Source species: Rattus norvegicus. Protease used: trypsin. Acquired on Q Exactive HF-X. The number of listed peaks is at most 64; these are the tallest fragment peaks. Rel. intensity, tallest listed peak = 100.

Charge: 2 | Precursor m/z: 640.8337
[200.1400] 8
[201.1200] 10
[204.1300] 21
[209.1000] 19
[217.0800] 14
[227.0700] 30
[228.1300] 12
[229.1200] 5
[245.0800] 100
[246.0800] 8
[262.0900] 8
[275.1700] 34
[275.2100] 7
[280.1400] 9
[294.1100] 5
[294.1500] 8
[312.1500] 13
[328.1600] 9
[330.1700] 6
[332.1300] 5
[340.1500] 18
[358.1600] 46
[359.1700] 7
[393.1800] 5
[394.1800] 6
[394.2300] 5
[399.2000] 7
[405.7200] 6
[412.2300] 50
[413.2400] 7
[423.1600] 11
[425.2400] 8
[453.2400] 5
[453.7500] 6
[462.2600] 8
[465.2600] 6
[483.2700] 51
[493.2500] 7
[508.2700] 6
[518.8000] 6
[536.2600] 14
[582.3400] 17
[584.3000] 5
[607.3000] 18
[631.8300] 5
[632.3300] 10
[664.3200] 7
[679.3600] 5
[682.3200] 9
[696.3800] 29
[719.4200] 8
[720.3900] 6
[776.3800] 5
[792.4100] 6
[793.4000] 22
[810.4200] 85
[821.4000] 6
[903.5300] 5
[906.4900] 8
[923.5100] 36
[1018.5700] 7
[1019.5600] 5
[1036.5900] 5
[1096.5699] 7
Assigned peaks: 245.0800 -> b2, 810.4200 -> y8, 483.2700 -> y5, 412.2300 -> y4, 358.1600 -> b3, 923.5100 -> y9, 275.1700 -> y3, 227.0700 -> b2-H2O, 696.3800 -> y7, 793.4000 -> y8-NH3, 340.1500 -> b3-H2O, 582.3400 -> y6, 217.0800 -> a2, 632.3300 -> precursor-NH3++, 280.1400 -> internal-AHA, 328.1600 -> internal-NNV, 462.2600 -> y9++, 906.4900 -> y9-NH3, 399.2000 -> internal-NNVA, 405.7200 -> y8++, 518.8000 -> y10++, 330.1700 -> a3, 453.7500 -> y9-NH3++, 1036.5900 -> y10, 631.8300 -> precursor-H2O++, 679.3600 -> y7-NH3, 453.2400 -> b4-H2O, 1019.5600 -> y10-NH3, 229.1200 -> internal-DL
Hits:
- EDLLNNVAHAGK, high
Calculated monoisotopic mass: 1279.6521 Da
Explained intensity: 68%
Backbone bonds with an ion: 8 of 11
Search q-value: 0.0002
Protein: 4-aminobutyrate aminotransferase, mitochondrial (Abat, P50554)
Taxon: Rattus norvegicus
Precursor neutral mass: 1279.653 Da